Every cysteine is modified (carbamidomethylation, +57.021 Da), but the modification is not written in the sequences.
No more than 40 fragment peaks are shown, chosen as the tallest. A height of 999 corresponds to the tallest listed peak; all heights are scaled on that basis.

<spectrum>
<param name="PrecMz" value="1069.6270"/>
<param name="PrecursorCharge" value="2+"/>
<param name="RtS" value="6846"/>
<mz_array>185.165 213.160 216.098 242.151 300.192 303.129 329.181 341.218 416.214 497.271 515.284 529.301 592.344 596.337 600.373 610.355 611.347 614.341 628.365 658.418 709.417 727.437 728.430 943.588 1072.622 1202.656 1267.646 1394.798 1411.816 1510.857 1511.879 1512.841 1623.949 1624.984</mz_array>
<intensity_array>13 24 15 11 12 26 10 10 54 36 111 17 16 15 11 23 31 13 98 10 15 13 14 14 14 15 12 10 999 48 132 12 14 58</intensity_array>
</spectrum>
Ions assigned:
185.165	a(2)
213.160	b(2)
216.098	int(SQ)
242.151	int(QL)
300.192	b(3)
303.129	int(SSQ)
329.181	int(SQL)
341.218	int(QLV)
416.214	int(SSQL)
497.271	b(5)-18
515.284	b(5)
592.344	y(11)-18^2
600.373	a(6)
610.355	b(6)-18
611.347	b(6)-17
628.365	b(6)
658.418	y(6)
709.417	b(7)-18
727.437	b(7)
943.588	y(9)
1072.622	y(10)
1394.798	y(13)-17
1411.816	y(13)
1510.857	y(14)
1623.949	y(15)
Sequence: LVSSQLVPLEETALSLVLAR, 90%
Error: +1.7 ppm
Matched intensity: 85%
Cleavages seen: 8 of 19
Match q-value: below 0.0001
Species: Sordaria macrospora
Observed mass: 2137.239 Da
Residues the ladder does not order: L1-V2, S4-Q5, P8-E10, T12-L14, S15-R20

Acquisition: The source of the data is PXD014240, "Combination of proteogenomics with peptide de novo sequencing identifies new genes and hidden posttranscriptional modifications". Species of origin: Sordaria macrospora. The digest was prepared with trypsin.